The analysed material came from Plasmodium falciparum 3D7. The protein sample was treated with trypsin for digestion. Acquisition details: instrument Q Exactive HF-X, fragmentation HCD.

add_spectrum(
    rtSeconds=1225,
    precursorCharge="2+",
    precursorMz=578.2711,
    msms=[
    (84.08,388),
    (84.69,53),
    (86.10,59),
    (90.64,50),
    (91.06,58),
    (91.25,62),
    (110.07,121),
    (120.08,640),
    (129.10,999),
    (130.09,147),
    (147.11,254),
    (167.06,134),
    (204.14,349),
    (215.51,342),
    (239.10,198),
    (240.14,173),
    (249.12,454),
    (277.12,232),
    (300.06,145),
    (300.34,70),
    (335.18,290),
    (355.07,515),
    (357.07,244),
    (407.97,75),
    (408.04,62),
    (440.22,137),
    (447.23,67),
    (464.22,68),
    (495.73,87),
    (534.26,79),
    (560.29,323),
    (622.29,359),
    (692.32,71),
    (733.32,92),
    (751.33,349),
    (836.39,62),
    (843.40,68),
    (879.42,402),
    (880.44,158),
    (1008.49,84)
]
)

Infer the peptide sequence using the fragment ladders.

Neutral precursor mass: 1154.528 Da, from m/z 578.2711 at charge 2+.

y series from the C-terminal end, starting value H2O + H+ (19.018):
y1 147.11: +128.09 = K
y2 204.14: +57.03 = G
y3 335.18: +131.04 = M
y4 464.22: +129.04 = E
y6 622.29: +158.07 = a gap consistent with A + S, or G + T
y7 751.33: +129.04 = E
y8 879.42: +128.09 = K
Beyond the last y ion, up to the whole peptide (MH+): 276.11 = a gap consistent with E + F

Starting from a proton (1.007), the b series reads from the N-terminus:
b2 277.12: +276.11 = a gap consistent with E + F
b4 534.26: +257.14 = a gap consistent with E + K, or R + T
b6 692.32: +158.06 = a gap consistent with A + S, or G + T

The steps fix <276.11>KE<158.06>EMGK, where a mass stands for residues that they leave open.

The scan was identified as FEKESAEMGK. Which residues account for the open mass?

276.11 Da is FE, whose residues add up to 276.111.
158.06 Da is SA, whose residues add up to 158.069.
Total: 1154.528 Da calculated, 1154.528 Da from the precursor.

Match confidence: high
What each peak is:
147.11: y1+
204.14: y2+
335.18: y3+
464.22: y4+
622.29: y6+
751.33: y7+
879.42: y8+
440.22: y8++
277.12: b2+
534.26: b4+
692.32: b6+
129.10: y1-H2O+
130.09: y1-NH3+
733.32: y7-H2O+
495.73: y9-H2O++
249.12: a2+
84.08: immonium K-NH3
120.08: immonium F